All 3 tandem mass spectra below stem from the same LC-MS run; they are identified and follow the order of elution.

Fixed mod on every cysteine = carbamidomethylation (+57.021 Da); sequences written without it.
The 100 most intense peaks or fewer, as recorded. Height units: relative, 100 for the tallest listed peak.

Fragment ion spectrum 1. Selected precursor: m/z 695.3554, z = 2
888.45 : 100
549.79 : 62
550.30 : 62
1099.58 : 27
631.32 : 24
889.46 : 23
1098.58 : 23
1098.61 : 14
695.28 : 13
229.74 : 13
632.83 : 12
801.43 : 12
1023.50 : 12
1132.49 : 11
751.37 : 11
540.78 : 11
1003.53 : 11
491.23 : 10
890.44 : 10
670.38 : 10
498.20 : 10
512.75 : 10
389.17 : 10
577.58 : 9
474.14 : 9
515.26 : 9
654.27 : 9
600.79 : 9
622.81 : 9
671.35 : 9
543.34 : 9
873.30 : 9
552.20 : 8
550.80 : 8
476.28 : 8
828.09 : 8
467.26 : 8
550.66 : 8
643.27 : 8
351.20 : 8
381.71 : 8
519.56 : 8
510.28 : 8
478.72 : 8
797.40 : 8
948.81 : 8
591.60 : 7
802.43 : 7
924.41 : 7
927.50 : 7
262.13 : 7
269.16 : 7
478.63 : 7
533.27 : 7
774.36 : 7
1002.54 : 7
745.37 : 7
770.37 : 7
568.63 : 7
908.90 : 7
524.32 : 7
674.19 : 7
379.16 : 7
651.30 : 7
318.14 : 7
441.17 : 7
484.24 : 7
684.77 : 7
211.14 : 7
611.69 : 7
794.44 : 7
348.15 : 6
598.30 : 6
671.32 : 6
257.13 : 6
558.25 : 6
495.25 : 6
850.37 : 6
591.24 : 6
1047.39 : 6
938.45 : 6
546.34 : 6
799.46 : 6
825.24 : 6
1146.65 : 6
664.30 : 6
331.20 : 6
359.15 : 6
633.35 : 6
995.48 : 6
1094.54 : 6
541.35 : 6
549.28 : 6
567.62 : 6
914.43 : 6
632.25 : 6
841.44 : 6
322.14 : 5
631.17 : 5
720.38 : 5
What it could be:
1. GAYPLSMEPIGVR [90%]
PTMs: none | Precursor mass error: -11.5 ppm | Residues whose order the peaks leave open: G1-A2, P4-L5, P9-I10, G11-R13
Peak labels:
y3+ 331.20
b5-H2O+ 484.24
y5-NH3+ 524.32
y10-H2O++ 540.78
y5+ 541.35
y10++ 549.79
y10++ isotope 550.30
y10++ 2nd isotope 550.80
int. PLSME 558.25
y11-NH3++ 622.81
y11++ 631.32
y6+ 670.38
y7+ 801.43
y7+ isotope 802.43
y8+ 888.45
y8+ isotope 889.46
y10+ 1098.61

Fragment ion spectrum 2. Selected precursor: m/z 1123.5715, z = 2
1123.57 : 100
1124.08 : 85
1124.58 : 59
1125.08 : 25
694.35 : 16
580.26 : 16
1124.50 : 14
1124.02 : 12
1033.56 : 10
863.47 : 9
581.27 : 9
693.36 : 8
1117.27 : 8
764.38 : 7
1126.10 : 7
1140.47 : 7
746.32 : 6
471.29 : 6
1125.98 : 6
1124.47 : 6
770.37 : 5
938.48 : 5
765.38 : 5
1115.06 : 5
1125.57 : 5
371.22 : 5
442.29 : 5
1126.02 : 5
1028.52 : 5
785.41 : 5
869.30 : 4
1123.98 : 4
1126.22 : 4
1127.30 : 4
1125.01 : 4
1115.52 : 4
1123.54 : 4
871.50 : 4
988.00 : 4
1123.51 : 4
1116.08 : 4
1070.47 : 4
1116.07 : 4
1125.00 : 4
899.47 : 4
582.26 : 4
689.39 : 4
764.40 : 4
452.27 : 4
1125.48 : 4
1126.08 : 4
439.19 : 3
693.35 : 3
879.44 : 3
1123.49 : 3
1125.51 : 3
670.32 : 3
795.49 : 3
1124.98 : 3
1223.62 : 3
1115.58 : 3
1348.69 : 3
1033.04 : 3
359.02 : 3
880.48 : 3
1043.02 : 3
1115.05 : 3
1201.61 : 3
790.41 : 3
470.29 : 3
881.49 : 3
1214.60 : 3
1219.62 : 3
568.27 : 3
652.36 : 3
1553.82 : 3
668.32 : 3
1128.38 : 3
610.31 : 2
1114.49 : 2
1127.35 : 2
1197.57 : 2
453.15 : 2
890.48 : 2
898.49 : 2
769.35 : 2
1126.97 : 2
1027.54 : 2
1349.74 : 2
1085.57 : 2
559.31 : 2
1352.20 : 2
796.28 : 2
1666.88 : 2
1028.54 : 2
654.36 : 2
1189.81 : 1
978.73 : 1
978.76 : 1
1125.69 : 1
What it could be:
1. ALSVVSNNIEGEGLVALSQSMK [90%]
PTMs: none | Precursor mass error: -15.1 ppm | Residues whose order the peaks leave open: A1-S3, S6-N8, G11-E12, G13-L14, S18-K22
Peak labels:
b4+ 371.22
b5+ 470.29
y12++ 610.31
y6+ 693.36
y7+ 764.40
b8+ 785.41
y8+ 863.47
b9-H2O+ 880.48
b9-H2O+ isotope 881.49
b9+ 898.49
y18++ 938.48
y19++ 988.00
b10+ 1027.54
b10+ isotope 1028.54
y10+ 1033.56
prec-NH3++ 1115.06
prec++ 1123.57
prec++ isotope 1124.08
prec++ 2nd isotope 1124.58
y12-H2O+ 1201.61
y12+ 1219.62
y13+ 1348.69
b16+ 1553.82
b17+ 1666.88

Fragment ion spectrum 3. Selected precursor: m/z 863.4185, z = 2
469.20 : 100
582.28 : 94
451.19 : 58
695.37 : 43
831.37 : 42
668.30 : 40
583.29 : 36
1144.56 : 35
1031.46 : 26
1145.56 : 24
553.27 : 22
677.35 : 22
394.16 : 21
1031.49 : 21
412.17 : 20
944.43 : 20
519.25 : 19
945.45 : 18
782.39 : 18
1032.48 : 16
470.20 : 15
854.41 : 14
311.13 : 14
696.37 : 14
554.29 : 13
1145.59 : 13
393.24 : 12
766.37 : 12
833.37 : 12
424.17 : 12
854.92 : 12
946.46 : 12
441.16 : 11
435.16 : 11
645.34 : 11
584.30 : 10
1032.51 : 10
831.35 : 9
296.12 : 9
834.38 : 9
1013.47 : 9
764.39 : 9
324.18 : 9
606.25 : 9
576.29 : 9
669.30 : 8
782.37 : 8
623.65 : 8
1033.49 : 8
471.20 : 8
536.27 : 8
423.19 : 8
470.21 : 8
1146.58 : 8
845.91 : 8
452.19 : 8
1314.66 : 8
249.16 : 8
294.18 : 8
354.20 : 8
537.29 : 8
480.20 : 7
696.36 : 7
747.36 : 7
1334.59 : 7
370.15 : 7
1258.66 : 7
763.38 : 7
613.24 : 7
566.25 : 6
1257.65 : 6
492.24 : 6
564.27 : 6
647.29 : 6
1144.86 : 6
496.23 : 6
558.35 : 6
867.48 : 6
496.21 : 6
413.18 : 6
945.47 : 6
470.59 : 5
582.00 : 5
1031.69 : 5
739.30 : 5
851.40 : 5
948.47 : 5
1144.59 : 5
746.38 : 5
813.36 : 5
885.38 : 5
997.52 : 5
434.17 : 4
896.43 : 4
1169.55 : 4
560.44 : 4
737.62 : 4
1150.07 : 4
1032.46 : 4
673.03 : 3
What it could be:
1. (pyro)-QAQTGIISLYDCVFK [99%]
PTMs: cyclisation to pyroglutamate on the N-terminus | Precursor mass error: -12.7 ppm | Residues whose order the peaks leave open: Q1-Q3, F14-K15
Peak labels:
y2+ 294.18
b3+ 311.13
y3+ 393.24
b4-H2O+ 394.16
b4+ 412.17
b4+ isotope 413.18
b5-H2O+ 451.19
b5-H2O+ isotope 452.19
b5+ 469.20
y4+ 553.27
a6+ 554.29
b6-H2O+ 564.27
b6+ 582.28
b6+ isotope 583.29
y5+ 668.30
y5+ isotope 669.30
b7-H2O+ 677.35
b7+ 695.37
b7+ isotope 696.37
y13-H2O++ 763.38
b8-H2O+ 764.39
b8+ 782.39
y6-H2O+ 813.36
y6+ 831.37
prec-H2O++ 854.41
prec-H2O++ isotope 854.92
y8-H2O+ 1013.47
y8+ 1031.49
y9+ 1144.56
y9+ isotope 1145.56
y10+ 1257.65
y11+ 1314.66

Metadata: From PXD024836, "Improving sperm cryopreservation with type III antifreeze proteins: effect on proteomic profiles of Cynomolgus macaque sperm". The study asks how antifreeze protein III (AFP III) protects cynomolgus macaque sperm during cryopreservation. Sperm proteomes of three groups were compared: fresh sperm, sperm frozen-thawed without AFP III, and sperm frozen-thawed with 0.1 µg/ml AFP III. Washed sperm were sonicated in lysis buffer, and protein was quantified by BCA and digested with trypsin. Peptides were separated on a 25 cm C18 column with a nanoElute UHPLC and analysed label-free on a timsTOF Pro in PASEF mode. Conditions of this sample: organism: Macaca fascicularis; material: sperm. Digestion: trypsin. The mass spectrometer was timsTOF Pro.